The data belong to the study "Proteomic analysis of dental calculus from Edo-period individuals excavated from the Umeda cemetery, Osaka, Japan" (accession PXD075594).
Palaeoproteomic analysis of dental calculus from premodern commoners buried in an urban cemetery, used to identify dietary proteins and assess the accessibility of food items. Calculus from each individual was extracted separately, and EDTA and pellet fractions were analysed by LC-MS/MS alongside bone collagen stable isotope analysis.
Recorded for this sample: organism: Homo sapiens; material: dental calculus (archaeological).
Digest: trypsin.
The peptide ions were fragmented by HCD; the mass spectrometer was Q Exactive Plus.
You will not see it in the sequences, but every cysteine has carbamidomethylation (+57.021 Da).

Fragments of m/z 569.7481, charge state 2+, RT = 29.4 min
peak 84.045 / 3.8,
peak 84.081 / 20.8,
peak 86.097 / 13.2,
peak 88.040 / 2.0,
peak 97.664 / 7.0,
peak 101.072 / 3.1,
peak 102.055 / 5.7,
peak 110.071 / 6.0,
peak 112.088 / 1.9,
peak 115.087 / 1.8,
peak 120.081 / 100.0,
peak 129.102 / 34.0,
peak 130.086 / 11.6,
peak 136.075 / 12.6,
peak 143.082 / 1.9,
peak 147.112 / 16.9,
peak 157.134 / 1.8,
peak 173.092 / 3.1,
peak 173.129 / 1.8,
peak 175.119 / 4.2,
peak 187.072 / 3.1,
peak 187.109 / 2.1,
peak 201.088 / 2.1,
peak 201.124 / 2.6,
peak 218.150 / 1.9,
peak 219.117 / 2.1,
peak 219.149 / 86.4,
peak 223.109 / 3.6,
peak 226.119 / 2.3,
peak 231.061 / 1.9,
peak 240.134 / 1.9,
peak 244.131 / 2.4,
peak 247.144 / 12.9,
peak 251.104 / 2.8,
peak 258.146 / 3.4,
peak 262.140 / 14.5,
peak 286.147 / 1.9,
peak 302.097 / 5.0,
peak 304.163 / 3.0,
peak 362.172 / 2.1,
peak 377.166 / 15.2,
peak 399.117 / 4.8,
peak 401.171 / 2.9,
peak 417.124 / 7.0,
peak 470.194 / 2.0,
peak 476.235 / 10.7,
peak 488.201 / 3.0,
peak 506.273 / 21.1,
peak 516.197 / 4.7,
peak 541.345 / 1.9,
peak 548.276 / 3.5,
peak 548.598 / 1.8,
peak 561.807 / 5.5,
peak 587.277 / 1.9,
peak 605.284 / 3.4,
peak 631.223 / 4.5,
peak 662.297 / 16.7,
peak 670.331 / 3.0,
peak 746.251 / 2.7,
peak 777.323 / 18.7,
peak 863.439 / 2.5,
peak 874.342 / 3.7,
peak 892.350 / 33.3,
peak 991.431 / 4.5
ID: FVDDGEVDDK
Confidence: near certain
Runners-up: none
PTMs: none
Elemental formula: C48H71N11O21
Precursor mass error: -0.8 ppm
Bond coverage: 9 of 9
Precursor neutral mass: 1137.482 Da
Ion assignments: 84.045 (Imm-E-H2O); 84.081 (Imm-K-NH3); 88.040 (Imm-D); 102.055 (Imm-E); 120.081 (Imm-F); 129.102 (y1-H2O); 130.086 (y1-NH3); 147.112 (y1); 187.072 (GE internal); 219.149 (a2); 231.061 (DD internal); 244.131 (y2-H2O); 247.144 (b2); 262.140 (y2); 302.097 (DGE internal); 362.172 (b3); 377.166 (y3); 417.124 (DDGE internal); 476.235 (y4); 605.284 (y5); 662.297 (y6); 777.323 (y7); 874.342 (y8-H2O); 892.350 (y8); 991.431 (y9)